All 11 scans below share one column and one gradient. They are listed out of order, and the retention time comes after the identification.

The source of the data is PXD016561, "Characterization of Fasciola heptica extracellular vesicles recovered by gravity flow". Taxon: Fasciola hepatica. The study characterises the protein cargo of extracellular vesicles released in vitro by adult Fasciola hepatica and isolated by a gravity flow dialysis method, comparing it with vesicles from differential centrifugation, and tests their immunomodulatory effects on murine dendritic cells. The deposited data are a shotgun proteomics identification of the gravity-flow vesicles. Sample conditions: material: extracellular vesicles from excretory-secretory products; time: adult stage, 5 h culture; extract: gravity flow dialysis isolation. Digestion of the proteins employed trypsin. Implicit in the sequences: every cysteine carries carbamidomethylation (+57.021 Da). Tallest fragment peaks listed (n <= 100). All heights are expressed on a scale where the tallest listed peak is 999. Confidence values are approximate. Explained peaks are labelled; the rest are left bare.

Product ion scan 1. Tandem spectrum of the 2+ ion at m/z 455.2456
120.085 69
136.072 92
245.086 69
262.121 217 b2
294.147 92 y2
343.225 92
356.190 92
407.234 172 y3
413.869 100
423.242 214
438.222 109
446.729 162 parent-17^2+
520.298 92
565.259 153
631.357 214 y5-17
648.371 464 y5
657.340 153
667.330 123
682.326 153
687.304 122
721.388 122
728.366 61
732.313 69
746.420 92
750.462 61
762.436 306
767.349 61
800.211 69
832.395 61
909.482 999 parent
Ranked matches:
  FNQLLM[+15.9949]K, probability 90%
Recorded at 45.6 min

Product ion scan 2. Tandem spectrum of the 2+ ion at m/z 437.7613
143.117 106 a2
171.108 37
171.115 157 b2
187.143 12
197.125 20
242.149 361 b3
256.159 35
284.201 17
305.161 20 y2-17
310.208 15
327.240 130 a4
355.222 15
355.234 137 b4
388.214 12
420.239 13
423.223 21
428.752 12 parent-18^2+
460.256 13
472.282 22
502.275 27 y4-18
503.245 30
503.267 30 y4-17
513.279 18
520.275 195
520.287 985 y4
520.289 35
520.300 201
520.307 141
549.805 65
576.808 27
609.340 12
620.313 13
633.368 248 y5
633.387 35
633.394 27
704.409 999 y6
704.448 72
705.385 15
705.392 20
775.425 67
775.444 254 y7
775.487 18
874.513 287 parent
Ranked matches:
  VAALPTFR, probability 99%
Recorded at 67.0 min

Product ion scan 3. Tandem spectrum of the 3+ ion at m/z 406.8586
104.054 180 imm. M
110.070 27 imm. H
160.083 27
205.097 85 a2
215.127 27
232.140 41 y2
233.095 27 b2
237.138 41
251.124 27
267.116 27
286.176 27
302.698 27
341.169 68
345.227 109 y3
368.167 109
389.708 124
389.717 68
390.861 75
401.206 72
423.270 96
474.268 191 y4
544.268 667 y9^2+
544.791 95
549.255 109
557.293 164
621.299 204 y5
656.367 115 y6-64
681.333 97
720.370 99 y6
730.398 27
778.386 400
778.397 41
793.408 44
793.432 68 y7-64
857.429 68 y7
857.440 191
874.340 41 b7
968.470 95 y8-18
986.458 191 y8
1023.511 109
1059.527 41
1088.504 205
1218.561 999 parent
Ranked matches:
  MTEHVM[+15.9949]ELGR, probability 99%
Recorded at 33.8 min

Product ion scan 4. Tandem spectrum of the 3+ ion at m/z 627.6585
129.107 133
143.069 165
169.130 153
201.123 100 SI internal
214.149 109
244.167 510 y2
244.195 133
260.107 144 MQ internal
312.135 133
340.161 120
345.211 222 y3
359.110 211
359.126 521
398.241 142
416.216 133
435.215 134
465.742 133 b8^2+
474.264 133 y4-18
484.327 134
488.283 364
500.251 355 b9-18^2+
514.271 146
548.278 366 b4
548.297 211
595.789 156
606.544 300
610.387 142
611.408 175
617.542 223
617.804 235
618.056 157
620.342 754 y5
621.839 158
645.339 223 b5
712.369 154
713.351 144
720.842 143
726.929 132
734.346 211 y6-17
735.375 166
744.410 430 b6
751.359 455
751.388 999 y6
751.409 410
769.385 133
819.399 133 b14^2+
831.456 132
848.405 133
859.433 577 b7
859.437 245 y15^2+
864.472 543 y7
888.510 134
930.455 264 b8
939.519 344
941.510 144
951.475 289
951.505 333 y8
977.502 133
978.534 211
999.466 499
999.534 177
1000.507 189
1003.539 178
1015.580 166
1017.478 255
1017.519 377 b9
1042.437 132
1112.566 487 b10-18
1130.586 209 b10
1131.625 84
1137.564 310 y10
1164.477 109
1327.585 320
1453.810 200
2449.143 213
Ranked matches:
  YRDLPVDASIMQFTPK, probability 99%
Recorded at 106.2 min

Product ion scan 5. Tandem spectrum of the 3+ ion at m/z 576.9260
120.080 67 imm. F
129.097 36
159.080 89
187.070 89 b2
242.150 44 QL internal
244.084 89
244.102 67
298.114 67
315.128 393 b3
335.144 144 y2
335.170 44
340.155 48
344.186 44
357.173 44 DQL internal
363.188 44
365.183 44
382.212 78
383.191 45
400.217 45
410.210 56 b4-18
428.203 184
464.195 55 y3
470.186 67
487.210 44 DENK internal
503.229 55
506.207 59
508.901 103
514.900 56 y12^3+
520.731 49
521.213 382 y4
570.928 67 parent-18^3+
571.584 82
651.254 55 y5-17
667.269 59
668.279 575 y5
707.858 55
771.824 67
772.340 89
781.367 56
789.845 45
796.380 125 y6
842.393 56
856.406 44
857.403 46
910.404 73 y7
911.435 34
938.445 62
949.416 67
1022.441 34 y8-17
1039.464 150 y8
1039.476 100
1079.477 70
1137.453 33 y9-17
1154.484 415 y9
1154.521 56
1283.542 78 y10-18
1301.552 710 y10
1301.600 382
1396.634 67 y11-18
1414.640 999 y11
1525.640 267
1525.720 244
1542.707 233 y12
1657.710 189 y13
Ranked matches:
  ADQLFDENKFGECR, probability 99%
Recorded at 62.4 min

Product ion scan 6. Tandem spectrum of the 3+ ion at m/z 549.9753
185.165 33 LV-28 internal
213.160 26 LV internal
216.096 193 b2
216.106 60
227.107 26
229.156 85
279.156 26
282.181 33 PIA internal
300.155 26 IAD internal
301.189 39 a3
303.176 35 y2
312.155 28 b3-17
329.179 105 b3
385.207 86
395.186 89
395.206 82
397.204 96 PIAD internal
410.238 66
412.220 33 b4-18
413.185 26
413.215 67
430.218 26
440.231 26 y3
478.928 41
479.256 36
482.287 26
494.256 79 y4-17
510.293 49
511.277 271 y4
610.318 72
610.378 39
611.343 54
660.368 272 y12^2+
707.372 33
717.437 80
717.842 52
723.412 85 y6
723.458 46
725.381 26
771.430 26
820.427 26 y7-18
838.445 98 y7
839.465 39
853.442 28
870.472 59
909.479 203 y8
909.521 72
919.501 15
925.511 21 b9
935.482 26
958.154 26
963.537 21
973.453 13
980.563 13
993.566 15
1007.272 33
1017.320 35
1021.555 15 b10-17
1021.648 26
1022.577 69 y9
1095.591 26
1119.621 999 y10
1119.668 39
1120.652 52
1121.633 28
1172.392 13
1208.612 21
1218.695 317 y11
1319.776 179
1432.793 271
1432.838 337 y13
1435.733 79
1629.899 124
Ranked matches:
  TNLTVPIADLVAHQR, probability 99%
Recorded at 102.0 min

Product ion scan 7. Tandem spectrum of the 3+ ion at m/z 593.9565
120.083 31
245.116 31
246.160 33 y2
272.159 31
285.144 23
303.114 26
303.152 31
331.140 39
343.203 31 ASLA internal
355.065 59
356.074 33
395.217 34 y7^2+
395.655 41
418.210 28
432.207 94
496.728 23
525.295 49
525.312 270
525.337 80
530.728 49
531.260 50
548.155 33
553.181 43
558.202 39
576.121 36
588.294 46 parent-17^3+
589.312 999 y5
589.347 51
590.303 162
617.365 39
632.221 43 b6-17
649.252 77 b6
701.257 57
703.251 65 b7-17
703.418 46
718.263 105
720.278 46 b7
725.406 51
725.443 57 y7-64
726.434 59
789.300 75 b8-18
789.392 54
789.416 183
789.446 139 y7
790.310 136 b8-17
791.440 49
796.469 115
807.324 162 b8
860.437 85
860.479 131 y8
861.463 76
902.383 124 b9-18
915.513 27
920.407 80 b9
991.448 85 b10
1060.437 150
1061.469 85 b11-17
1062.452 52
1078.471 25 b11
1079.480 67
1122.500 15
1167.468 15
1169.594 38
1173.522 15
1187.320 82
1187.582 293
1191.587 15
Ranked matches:
  GNM[+15.9949]CGIASLASLPM[+15.9949]VAR, probability 99%
Recorded at 99.5 min

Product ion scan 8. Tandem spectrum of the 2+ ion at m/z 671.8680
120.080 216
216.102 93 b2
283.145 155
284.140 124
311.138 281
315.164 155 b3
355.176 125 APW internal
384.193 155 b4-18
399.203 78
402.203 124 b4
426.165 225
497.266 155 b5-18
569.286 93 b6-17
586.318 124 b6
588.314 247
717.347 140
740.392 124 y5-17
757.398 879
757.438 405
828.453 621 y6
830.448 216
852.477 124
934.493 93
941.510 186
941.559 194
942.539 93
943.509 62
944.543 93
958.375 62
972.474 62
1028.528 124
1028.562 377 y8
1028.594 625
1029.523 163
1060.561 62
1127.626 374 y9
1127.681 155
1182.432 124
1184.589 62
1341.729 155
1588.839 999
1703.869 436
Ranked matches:
  NTVSLAPWWIR, probability 99%
Recorded at 118.0 min

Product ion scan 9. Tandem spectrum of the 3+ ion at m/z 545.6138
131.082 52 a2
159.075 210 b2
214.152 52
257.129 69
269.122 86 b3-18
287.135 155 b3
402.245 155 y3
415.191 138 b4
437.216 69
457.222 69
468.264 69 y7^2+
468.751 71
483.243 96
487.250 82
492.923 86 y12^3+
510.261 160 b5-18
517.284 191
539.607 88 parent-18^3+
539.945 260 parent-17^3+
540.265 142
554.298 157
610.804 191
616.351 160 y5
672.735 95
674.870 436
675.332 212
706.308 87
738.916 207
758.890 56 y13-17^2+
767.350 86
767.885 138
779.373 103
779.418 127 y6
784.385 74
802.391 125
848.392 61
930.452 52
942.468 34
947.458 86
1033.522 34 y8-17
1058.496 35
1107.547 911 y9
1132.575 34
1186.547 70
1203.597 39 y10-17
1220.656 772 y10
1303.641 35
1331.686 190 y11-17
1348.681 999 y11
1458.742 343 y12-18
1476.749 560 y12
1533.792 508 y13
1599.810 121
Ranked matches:
  TGQQLGDRYVDQVR, probability 99%
Recorded at 42.8 min

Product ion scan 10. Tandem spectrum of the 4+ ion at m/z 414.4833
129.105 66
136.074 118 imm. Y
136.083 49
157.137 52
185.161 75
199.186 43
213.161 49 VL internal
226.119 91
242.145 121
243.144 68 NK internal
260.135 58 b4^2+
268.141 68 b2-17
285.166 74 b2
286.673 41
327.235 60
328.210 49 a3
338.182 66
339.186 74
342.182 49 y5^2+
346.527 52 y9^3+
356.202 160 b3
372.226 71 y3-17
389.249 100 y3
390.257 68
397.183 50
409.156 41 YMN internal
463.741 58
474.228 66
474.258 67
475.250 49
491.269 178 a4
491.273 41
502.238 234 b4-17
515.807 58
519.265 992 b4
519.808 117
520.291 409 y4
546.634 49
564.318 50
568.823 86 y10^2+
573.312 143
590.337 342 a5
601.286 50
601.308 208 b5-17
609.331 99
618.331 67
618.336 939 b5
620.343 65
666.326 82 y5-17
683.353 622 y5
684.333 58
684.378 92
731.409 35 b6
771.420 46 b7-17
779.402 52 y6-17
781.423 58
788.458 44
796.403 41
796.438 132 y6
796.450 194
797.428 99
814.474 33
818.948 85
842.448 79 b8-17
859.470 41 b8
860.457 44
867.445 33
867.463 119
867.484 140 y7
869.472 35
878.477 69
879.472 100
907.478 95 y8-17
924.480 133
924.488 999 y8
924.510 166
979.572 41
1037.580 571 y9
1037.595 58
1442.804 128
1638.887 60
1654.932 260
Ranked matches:
  QRAYVLGALYMNKK, probability 99%
Recorded at 64.4 min

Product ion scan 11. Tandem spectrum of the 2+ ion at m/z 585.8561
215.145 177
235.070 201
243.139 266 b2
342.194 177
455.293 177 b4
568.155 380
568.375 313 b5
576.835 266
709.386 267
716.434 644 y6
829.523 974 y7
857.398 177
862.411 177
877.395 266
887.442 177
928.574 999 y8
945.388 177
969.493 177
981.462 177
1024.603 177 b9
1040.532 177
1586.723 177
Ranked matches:
  LEVIINQLTK, probability 99%
Recorded at 87.4 min